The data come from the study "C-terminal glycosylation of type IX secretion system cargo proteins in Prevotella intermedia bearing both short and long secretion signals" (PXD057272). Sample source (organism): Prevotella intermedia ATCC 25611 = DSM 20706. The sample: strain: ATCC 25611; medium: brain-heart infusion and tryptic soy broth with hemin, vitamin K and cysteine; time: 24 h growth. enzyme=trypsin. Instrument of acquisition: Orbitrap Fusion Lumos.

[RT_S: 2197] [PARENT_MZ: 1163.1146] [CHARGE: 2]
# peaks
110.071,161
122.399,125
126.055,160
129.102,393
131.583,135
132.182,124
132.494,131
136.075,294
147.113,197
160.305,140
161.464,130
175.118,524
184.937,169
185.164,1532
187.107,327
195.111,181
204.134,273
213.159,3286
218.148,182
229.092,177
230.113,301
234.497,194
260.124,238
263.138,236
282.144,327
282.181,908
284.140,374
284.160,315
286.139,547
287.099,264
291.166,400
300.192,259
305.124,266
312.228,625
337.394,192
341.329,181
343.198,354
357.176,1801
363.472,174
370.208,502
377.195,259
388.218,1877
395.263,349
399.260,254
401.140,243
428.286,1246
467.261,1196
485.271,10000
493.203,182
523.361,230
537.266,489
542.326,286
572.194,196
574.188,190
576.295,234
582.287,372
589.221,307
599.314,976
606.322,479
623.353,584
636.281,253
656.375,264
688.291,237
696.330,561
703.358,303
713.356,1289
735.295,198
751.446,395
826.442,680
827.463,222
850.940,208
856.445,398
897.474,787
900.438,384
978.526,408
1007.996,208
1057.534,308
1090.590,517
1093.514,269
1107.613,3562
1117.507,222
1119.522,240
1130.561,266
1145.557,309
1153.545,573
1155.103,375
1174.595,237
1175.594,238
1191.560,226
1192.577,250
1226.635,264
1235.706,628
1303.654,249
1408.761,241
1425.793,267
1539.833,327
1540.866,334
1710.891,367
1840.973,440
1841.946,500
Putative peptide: VLVSTDGNNW(+3.99)KPLAINNPPSGK
P(correct): 90%
Chemical formula: C102H165N29O33
Calculated monoisotopic mass: 2324.2125 Da
Precursor mass error: +0.9 ppm
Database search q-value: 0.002
Order not shown by the fragments: V1-L2, T5-D6, G7-N8, P12-L13
Fragment matches:
129.102	y1-H2O
147.113	y1
185.164	a2
187.107	y2-NH3
195.111	internal PP
204.134	y2
213.159	b2
229.092	internal NN
282.144	internal PPS
282.181	internal PLA
287.099	internal DGN
291.166	y3
300.192	internal LVS
305.124	internal NW(+3.99)
312.228	b3
370.208	y4-H2O
388.218	y4
395.263	internal PLAI
399.260	b4
401.140	internal DGNN
467.261	y5-H2O
485.271	y5
582.287	y6-NH3
599.314	y6
623.353	internal PLAINN
696.330	y7-NH3
713.356	y7
826.442	y8
897.474	y9
900.438	b9
1090.590	y11-NH3
1107.613	y11
1235.706	y12
1408.761	y13-NH3
1425.793	y13
1539.833	y14
1710.891	y16